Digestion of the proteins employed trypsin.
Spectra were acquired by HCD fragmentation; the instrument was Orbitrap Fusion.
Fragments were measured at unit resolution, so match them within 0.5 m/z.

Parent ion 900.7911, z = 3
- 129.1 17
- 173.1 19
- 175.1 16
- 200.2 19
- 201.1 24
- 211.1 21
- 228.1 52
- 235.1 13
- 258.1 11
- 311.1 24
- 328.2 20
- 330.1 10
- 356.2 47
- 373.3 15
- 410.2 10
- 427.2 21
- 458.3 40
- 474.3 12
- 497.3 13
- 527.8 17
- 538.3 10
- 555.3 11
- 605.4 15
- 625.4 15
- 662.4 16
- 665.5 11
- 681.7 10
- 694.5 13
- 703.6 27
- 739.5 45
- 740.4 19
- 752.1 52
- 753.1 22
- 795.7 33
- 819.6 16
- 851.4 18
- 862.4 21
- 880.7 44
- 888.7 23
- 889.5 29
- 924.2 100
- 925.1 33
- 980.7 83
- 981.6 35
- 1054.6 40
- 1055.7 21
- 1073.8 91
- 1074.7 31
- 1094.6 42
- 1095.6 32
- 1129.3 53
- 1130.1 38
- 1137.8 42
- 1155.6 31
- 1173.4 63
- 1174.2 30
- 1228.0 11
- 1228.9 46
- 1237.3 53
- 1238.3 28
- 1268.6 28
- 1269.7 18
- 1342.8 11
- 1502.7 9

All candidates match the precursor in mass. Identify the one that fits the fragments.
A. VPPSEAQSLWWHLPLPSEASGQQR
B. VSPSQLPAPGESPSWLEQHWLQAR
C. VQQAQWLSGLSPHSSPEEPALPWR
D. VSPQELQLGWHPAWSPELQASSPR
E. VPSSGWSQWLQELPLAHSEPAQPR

Candidate C. b and y ions matched in the spectrum: 3 for A, 3 for B, 21 for C, 1 for D and 2 for E.

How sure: confident, 99%
Labelled peaks: 175.1 y1 | 200.2 a2 | 211.1 b2-NH3 | 228.1 b2 | 328.2 a3 | 356.2 b3 | 410.2 b4-NH3 | 427.2 b4 | 458.3 y3 | 538.3 b5-NH3 | 555.3 b5 | 625.4 y5-NH3 | 694.5 y12-H2O++ | 703.6 y12++ | 739.5 y6 | 740.4 y6 M+1 | 752.1 y13++ | 795.7 y14++ | 851.4 y7-NH3 | 880.7 y16++ | 924.2 y17++ | 980.7 y18++ | 1073.8 y19++ | 1094.6 y9 | 1095.6 y9 M+1 | 1137.8 y20++ | 1173.4 y21++ | 1237.3 y22++ | 1268.6 y11 | 1269.7 y11 M+1 | 1502.7 y13